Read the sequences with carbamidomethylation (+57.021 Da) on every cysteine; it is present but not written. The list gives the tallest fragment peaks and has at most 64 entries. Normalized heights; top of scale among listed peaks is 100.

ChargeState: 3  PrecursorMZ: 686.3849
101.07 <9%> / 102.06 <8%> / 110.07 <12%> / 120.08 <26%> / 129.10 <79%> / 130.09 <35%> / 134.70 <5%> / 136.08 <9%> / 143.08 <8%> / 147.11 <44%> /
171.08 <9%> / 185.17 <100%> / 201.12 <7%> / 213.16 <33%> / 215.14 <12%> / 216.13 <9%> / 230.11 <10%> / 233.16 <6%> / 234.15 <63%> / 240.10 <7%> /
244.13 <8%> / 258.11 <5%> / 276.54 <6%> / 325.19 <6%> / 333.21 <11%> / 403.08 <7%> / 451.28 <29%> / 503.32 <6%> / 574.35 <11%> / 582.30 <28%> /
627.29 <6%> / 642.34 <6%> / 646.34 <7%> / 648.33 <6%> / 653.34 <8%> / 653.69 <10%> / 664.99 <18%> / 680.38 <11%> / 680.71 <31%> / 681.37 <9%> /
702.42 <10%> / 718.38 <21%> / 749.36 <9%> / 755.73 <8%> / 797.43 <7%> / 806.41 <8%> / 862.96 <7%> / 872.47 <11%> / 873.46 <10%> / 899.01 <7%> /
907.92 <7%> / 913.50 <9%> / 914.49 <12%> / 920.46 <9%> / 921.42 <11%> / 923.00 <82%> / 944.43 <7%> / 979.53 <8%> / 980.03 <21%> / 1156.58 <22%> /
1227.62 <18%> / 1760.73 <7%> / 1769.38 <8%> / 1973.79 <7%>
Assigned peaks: 147.11 y1 +K, 234.15 y2 +S, 333.21 y3 +V, 503.32 y5 +GL, 574.35 y6 +A, 702.42 y7 +Q, 451.28 y9++ +AK, 872.47 y17++, 923.00 y18++ +T, 979.53 y19++ +L, 213.16 b2 +VL, 913.50 b9, 1156.58 b11 +QD, 1227.62 b12 +A, 806.41 b16++, 862.96 b17++ +L, 129.10 y1-H2O, 130.09 y1-NH3, 216.13 y2-H2O, 215.14 y4-NH3++, 914.49 y18-NH3++, 797.43 b16-H2O++, 185.17 a2, 680.38 prec-H2O+++, 680.71 prec-NH3+++, 201.12 internal-IS, 101.07 immonium Q
Putative peptide: VLTGDRISAQDAKQAGLVSK
Certainty: high
Next best: none
Formula: C87H153N27O30; Theoretical neutral mass: 2056.1277 Da; Error: +2.5 ppm; Protein match: Enoyl-CoA hydratase, mitochondrial (ECHS1, P30084)

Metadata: Sample source (organism): Homo sapiens. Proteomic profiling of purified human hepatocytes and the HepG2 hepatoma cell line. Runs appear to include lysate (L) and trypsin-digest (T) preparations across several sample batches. The sample: method: Q Exactive, LC-MS/MS. Fragmentation was carried out by HCD.